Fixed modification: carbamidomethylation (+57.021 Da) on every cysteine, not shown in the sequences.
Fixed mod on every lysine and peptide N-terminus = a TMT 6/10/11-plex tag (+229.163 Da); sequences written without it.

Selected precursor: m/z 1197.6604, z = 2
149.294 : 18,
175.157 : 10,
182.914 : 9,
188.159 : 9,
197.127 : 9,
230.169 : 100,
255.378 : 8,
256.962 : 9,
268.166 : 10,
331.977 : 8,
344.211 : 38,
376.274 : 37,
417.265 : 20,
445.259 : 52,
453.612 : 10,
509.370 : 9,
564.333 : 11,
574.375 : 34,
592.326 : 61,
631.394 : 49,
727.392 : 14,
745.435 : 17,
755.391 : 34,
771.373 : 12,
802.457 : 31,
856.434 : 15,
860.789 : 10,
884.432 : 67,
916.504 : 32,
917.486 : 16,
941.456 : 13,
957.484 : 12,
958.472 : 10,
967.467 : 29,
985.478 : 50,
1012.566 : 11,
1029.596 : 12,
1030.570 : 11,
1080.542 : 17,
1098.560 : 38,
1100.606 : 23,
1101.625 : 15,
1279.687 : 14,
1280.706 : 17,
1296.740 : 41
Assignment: NTFYETLPVAINGNGPTK
Estimated probability: 99%
Molecular formula: C103[13C]8H174N24[15N]2O32; Calculated mass: 2393.2997 Da; Mass error: +2.8 ppm; Explained intensity: 77%; Bond coverage: 13 of 17; Observed mass: 2393.306 Da; Order not fixed by the main ion series: P8-I11, P16-T17
Identified fragments: whole tag (230.169) | b5 (884.432) | b3 (592.326) | b2 (445.259) | b6 (985.478) | y4 (631.394) | y11 (1296.740) | b1 (344.211) | b7 (1098.560) | y1 (376.274) | b4 (755.391) | y3 (574.375) | y7 (916.504) | y6 (802.457) | b6-18 (967.467) | a2 (417.265) | y5 (745.435) | b7-18 (1080.542) | a5 (856.434) | a4 (727.392) | a6 (957.484) | a3 (564.333) | y8-17 (1012.566) | internal PVA (268.166) | internal PV (197.127)

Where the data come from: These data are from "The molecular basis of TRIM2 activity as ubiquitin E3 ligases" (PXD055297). Species listed for the study: Homo sapiens and Mus musculus. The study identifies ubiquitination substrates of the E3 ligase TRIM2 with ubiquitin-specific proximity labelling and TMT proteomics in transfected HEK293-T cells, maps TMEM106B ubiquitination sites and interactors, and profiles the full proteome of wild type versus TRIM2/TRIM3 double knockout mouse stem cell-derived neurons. For digestion, trypsin was used. Fragmentation mode: HCD.